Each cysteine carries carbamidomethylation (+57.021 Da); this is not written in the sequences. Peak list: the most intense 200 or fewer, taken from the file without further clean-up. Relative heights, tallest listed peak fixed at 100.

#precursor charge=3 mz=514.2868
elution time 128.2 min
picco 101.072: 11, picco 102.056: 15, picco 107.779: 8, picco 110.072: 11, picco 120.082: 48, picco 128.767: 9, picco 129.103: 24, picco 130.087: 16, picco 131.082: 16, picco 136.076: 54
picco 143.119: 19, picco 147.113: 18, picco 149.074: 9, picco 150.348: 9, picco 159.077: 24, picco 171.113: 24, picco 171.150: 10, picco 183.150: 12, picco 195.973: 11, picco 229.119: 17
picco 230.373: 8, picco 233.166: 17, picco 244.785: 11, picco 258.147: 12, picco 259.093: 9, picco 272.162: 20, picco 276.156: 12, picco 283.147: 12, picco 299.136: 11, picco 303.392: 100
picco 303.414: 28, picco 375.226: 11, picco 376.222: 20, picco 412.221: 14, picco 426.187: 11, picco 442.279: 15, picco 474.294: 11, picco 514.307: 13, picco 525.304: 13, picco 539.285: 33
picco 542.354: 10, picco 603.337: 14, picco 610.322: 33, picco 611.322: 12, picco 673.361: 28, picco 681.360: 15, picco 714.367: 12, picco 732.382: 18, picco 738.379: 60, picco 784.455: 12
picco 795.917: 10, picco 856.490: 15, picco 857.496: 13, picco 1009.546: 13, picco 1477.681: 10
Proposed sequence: SAIIFSALGAAYGTAK (near certain, 99%)
Formula: C71H113N17O21 | Mass error: +5.8 ppm | Explained intensity: 39% | Backbone bonds with an ion: 8 of 15 | Precursor neutral mass: 1539.839 Da
Ions assigned: 147.113 (y1) | 376.222 (y4) | 539.285 (y5) | 610.322 (y6) | 681.360 (y7) | 738.379 (y8) | 159.077 (b2) | 272.162 (b3) | 129.103 (y1-H2O) | 130.087 (y1-NH3) | 131.082 (a2) | 120.082 (imm(F)) | 136.076 (imm(Y)) | 611.322 (y6 isotope)

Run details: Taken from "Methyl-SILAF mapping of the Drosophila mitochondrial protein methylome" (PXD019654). In terms of species, the sample is from Drosophila melanogaster. Digestion enzyme: trypsin. The experiment used HCD for fragmentation.